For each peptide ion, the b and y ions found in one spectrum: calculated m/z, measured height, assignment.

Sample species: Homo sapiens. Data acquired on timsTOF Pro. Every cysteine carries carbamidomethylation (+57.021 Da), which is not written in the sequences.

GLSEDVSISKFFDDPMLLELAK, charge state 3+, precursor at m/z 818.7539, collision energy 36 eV
258.14|40 = b3,
331.23|52 = y3,
387.19|60 = b4,
457.77|83 = y8^2+,
460.28|37 = y4,
502.21|66 = b5,
573.36|51 = y5,
601.28|42 = b6,
686.44|54 = y6,
713.35|83 = b13^2+,
783.92|77 = y13^2+,
817.49|43 = y7,
827.43|63 = y14^2+,
883.97|51 = y15^2+,
914.54|87 = y8,
927.49|66 = y16^2+,
941.45|32 = b17^2+,
977.02|14 = y17^2+,
1016.53|43 = b10,
1029.56|13 = y9,
1034.54|100 = y18^2+,
1099.06|37 = y19^2+,
1142.57|55 = y20^2+,
1144.59|33 = y10,
1154.57|62 = b21^2+,
1291.66|32 = y11,
1310.66|48 = b12,
1425.69|26 = b13,
1566.82|22 = y13,
1653.86|42 = y14

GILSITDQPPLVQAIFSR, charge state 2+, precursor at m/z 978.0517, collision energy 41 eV
262.15|9 = y2,
371.23|78 = b4,
409.22|88 = y3,
484.31|94 = b5,
522.30|87 = y4,
585.36|48 = b6,
593.34|49 = y5,
700.39|68 = b7,
721.40|100 = y6,
820.47|77 = y7,
828.45|63 = b8,
925.50|61 = b9,
1022.55|31 = b10,
1030.60|47 = y9,
1127.66|9 = y10,
1234.70|89 = b12,
1370.74|56 = y12,
1471.79|25 = y13

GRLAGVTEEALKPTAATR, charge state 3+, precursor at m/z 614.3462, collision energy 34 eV
308.67|87 = y6^2+,
372.72|6 = y7^2+,
418.24|58 = y4,
455.27|38 = b5,
519.29|40 = y5,
529.30|62 = y10^2+,
554.34|51 = b6,
616.34|100 = y6,
655.39|25 = b7,
693.88|52 = y13^2+,
744.44|53 = y7,
784.43|57 = b8,
814.45|71 = y16^2+,
857.52|51 = y8,
928.56|55 = y9,
984.51|55 = b10,
1097.59|43 = b11,
1225.69|26 = b12

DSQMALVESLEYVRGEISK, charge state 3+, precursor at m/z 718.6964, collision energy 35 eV
331.12|44 = b3,
462.17|75 = b4,
533.20|62 = b5,
640.85|50 = y11^2+,
689.39|63 = y6,
705.37|89 = y12^2+,
754.90|30 = y13^2+,
788.46|35 = y7,
811.44|75 = y14^2+,
846.96|58 = y15^2+,
912.48|100 = y16^2+,
976.51|86 = y17^2+,
1080.57|29 = y9,
1366.62|41 = b12

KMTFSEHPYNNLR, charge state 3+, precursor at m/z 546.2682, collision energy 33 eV
361.19|30 = b3,
402.25|78 = y3,
431.20|23 = b7^2+,
457.24|65 = y7^2+,
508.26|73 = b4,
516.29|50 = y4,
565.27|71 = y9^2+,
595.29|52 = b5,
679.35|41 = y5,
689.33|51 = y11^2+,
776.40|100 = y6,
861.39|7 = b7,
913.46|61 = y7,
1042.51|25 = y8,
1129.54|58 = y9

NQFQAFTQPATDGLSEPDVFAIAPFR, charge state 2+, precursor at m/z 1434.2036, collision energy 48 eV
419.24|36 = y3,
490.28|41 = y4,
589.27|100 = b5,
603.36|47 = y5,
674.40|50 = y6,
736.34|53 = b6,
821.47|30 = y7,
965.45|62 = b8,
1132.61|33 = y10,
1234.59|33 = b11,
1348.69|21 = y12

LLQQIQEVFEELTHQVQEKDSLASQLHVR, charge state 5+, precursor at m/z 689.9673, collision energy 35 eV
355.23|68 = b3,
370.21|80 = y6^2+,
411.25|49 = y3,
483.29|53 = b4,
524.33|87 = y4,
596.38|54 = b5,
627.35|84 = y11^2+,
739.42|20 = y6,
755.90|65 = y13^2+,
810.46|100 = y7,
923.54|60 = y8,
988.52|8 = y17^2+,
1010.57|50 = y9,
1109.58|96 = y19^2+,
1125.60|66 = y10,
1174.10|90 = y20^2+,
1510.80|38 = y13

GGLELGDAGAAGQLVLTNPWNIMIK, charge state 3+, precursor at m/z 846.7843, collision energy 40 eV
357.18|48 = b4,
391.24|68 = y3,
451.25|93 = y7^2+,
470.26|64 = b5,
508.27|88 = y8^2+,
527.28|78 = b6,
618.36|53 = y5,
642.31|75 = b7,
664.87|100 = y11^2+,
713.35|55 = b8,
770.37|9 = b9,
804.44|25 = y6,
841.41|42 = b10,
901.50|86 = y7,
912.44|82 = b11,
969.46|76 = b12,
1015.54|54 = y8,
1097.52|73 = b13,
1116.59|25 = y9,
1210.61|61 = b14,
1212.65|30 = y23^2+,
1229.67|53 = y10,
1422.76|49 = b16

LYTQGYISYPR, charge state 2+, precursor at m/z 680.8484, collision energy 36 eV
272.17|4 = y2,
378.20|31 = b3,
435.24|28 = y3,
522.27|35 = y4,
563.28|25 = b5,
635.35|100 = y5,
798.41|25 = y6,
855.44|36 = y7,
983.49|27 = y8,
1084.54|36 = y9,
1247.61|4 = y10

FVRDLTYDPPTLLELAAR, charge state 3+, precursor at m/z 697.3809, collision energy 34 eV
430.28|28 = y4,
492.30|59 = y9^2+,
505.75|37 = b8^2+,
518.27|48 = b4,
540.82|100 = y10^2+,
554.28|34 = b9^2+,
559.32|18 = y5,
631.36|28 = b5,
653.33|35 = b11^2+,
672.40|38 = y6,
730.39|29 = y13^2+,
732.40|21 = b6,
785.49|22 = y7,
886.54|27 = y8,
895.47|52 = b7,
983.59|25 = y9,
1010.49|48 = b8,
1080.64|45 = y10,
1107.55|4 = b9,
1195.67|34 = y11,
1305.65|4 = b11

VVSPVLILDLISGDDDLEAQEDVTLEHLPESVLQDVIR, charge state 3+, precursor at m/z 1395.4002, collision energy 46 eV
595.38|8 = b6,
708.47|44 = b7,
1162.74|49 = b11,
1249.78|38 = b12,
1468.21|44 = y26^2+,
1511.73|100 = y27^2+